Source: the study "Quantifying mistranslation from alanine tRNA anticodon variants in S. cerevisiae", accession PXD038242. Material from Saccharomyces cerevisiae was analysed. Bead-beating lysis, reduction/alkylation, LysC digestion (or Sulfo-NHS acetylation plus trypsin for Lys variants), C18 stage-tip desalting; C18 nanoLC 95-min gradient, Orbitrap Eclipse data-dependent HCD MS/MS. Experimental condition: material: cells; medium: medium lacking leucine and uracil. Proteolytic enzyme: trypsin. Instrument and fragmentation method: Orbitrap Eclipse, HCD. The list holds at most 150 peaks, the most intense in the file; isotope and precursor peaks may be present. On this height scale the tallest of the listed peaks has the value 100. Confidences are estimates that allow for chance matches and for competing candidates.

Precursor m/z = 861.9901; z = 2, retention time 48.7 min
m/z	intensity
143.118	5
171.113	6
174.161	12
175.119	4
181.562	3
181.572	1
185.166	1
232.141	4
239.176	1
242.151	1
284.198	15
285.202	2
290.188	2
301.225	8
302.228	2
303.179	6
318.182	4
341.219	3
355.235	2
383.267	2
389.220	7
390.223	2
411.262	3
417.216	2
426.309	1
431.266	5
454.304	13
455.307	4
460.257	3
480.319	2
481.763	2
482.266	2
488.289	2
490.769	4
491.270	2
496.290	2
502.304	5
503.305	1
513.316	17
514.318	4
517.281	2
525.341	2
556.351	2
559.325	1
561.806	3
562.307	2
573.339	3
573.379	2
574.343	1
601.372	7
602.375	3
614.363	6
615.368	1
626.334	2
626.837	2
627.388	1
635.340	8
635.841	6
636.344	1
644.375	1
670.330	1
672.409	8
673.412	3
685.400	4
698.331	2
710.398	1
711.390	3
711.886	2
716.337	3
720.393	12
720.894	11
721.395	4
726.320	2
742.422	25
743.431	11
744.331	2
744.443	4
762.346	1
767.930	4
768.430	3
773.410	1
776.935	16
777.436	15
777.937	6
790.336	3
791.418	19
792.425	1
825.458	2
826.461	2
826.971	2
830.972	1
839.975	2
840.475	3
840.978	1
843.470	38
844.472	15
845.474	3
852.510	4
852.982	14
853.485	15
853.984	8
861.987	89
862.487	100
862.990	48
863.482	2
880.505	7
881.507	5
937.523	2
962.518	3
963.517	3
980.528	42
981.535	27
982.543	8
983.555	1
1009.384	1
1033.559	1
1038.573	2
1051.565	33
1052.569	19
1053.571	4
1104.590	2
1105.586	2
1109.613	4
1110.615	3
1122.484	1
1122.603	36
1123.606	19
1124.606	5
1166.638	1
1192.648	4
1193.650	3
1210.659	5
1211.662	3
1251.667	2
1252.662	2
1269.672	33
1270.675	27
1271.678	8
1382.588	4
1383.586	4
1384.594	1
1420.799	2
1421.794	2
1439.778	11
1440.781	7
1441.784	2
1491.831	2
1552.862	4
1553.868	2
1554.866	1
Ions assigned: 175.12: y1, 232.14: y2, 303.18: y3, 513.32: y5, 614.36: y6, 685.40: y7, 742.42: y8, 843.47: y9, 980.53: y10, 490.77: y10^2, 1051.57: y11, 1122.60: y12, 561.81: y12^2, 1269.67: y13, 635.34: y13^2, 1439.78: y14, 720.39: y14^2, 1552.86: y15, 776.94: y15^2, 826.46: y16^2, 171.11: b2, 284.20: b3, 454.30: b4, 601.37: b5, 672.41: b6, 880.51: b8, 1038.57: b10, 1109.61: b11, 1210.66: b12, 1420.80: b14, 1491.83: b15, 496.29: y5-NH3, 825.46: y9-H2O, 962.52: y10-H2O, 481.76: y10-H2O^2, 1033.56: y11-H2O, 517.28: y11-H2O^2, 1104.59: y12-H2O, 1251.67: y13-H2O, 626.33: y13-H2O^2, 711.39: y14-H2O^2, 767.93: y15-H2O^2, 1192.65: b12-H2O, 143.12: a2, 426.31: a4, 573.38: a5, 852.51: a8, 852.98: p-H2O^2, 861.99: p^2, 242.15: int IAG, 290.19: int K(+42.01)F-CO, 318.18: int K(+42.01)F, 383.27: int VLK(+42.01), 389.22: int K(+42.01)FA, 431.27: int LK(+42.01)F, 460.26: int K(+42.01)FAA, 502.30: int LK(+42.01)FA, 285.20: b3 M+1, 390.22: int K(+42.01)FA M+1, 455.31: b4 M+1, 482.27: y10-H2O^2 M+1, 491.27: y10^2 M+1, 503.31: int LK(+42.01)FA M+1, 514.32: y5 M+1, 562.31: y12^2 M+1, 602.38: b5 M+1, 615.37: y6 M+1, 626.84: y13-H2O^2 M+1, 635.84: y13^2 M+1, 636.34: y13^2 M+2, 673.41: b6 M+1, 711.89: y14-H2O^2 M+1, 720.89: y14^2 M+1, 721.40: y14^2 M+2, 743.43: y8 M+1, 768.43: y15-H2O^2 M+1, 777.44: y15^2 M+1, 777.94: y15^2 M+2, 844.47: y9 M+1, 845.47: y9 M+2, 853.49: p-H2O^2 M+1, 853.98: p-H2O^2 M+2, 862.49: p^2 M+1, 862.99: p^2 M+2, 881.51: b8 M+1, 963.52: y10-H2O M+1, 981.54: y10 M+1, 982.54: y10 M+2, 983.56: y10 M+3, 1052.57: y11 M+1, 1053.57: y11 M+2, 1105.59: y12-H2O M+1, 1110.62: b11 M+1, 1123.61: y12 M+1, 1124.61: y12 M+2, 1193.65: b12-H2O M+1, 1211.66: b12 M+1, 1252.66: y13-H2O M+1, 1270.68: y13 M+1, 1271.68: y13 M+2, 1421.79: b14 M+1, 1440.78: y14 M+1, 1441.78: y14 M+2, 1553.87: y15 M+1, 1554.87: y15 M+2
Peptide matches:
  AVLK(+42.01)FAAHTGATPIAGR: 0.99
Precursor error: +4.6 ppm
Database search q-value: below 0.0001
Neutral mass: 1721.966 Da
Stretches of unproven order: P13-I14